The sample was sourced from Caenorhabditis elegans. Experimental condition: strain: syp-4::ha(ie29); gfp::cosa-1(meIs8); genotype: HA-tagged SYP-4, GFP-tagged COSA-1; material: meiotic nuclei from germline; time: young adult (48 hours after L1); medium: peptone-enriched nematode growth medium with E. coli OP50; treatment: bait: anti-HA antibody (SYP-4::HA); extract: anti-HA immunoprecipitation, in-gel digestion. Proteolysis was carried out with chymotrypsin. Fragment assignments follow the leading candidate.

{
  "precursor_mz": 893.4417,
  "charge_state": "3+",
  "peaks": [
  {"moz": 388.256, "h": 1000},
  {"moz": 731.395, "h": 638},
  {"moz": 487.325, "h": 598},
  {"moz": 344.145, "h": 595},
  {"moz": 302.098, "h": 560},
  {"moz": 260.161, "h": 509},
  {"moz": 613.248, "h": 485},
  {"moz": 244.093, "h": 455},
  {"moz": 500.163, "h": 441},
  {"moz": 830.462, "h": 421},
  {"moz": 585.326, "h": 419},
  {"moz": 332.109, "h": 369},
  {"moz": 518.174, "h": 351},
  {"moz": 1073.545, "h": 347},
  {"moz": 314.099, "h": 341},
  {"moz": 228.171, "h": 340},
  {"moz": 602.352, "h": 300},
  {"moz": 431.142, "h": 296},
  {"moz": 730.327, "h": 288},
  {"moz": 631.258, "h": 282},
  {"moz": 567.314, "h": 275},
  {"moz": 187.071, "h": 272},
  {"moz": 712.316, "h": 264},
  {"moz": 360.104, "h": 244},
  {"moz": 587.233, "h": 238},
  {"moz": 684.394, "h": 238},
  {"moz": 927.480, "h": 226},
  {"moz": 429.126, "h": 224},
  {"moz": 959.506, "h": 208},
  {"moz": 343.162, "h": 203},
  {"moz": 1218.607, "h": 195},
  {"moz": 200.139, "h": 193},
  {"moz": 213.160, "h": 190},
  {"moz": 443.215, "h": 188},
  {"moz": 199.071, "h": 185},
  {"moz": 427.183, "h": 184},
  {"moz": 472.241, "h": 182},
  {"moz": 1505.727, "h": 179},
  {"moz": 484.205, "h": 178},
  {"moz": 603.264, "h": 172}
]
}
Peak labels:
mz,ion
260.16,y2 +IQ
388.26,y3 +K
487.33,y4 +V
602.35,y5 +D
731.40,y6 +E
830.46,y7 +V
959.51,y8 +E
1073.55,y9 +N
187.07,b2 +AD
302.10,b3 +D
431.14,b4 +E
518.17,b5 +S
631.26,b6 +I
730.33,b7 +V
585.33,y5-17
500.16,b5-18
613.25,b6-18
712.32,b7-18
603.26,a6
200.14,int. AK
213.16,int. IV
228.17,int. VK
244.09,int. NE
314.10,int. DES-18
332.11,int. DES
343.16,int. NEV
344.15,int. VED
360.10,int. DDE
443.22,int. VEDV
472.24,int. EDVK
Call: ADDESIVIAKM[Oxidation]DSTLNEVEDVKIQ (secure, 99%)
Calculated monoisotopic mass: 2677.3004 Da | Matched intensity: 84% | Bond coverage: 14 of 23 | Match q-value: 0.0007 | Source protein: Protein disulfide-isomerase 2 (pdi-2, Q17770) | Precursor neutral mass: 2677.303 Da